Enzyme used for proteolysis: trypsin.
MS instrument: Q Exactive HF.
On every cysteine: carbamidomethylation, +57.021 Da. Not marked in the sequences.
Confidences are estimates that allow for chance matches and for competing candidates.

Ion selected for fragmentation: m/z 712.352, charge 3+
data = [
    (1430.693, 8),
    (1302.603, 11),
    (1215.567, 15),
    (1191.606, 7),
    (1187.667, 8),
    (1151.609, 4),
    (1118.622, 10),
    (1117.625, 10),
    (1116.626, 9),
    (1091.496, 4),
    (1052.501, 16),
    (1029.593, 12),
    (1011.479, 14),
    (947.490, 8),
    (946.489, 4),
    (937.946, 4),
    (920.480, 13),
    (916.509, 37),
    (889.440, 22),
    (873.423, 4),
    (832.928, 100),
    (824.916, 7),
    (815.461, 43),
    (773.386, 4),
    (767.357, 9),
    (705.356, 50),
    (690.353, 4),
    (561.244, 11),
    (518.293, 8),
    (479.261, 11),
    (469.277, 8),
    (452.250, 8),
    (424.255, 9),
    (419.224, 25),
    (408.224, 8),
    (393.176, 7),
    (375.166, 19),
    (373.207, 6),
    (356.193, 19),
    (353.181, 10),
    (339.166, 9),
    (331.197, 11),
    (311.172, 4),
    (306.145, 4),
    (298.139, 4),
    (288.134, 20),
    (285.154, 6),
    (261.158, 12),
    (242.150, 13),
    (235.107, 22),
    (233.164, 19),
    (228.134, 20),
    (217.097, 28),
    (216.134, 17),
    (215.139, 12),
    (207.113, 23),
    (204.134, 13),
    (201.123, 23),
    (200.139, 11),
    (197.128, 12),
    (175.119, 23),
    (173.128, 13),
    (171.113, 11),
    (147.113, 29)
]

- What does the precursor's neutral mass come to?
  2134.034 Da, from (m/z − 1.00728) × 3.

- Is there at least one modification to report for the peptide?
  None.

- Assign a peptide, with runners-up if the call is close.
  IFEDRLDYYSKPEAGFGK (firm, 99%)

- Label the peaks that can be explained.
  147.113: y1 +K
204.134: y2 +G
408.224: y4 +GF
479.261: y5 +A
705.356: y7 +PE
353.181: y7(2+)
920.480: y9 +SK
873.423: y15(2+)
937.946: y16(2+) +E
1011.479: y17(2+) +F
261.158: b2 +IF
889.440: b7
1052.501: b8 +Y
1215.567: b9 +Y
1302.603: b10 +S
1430.693: b11 +K
233.164: a2
298.139: internal-PEA

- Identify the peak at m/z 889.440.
  m/z 889.440 is identified as b7, representing the first 7 residues (IFEDRLD), charge 1+.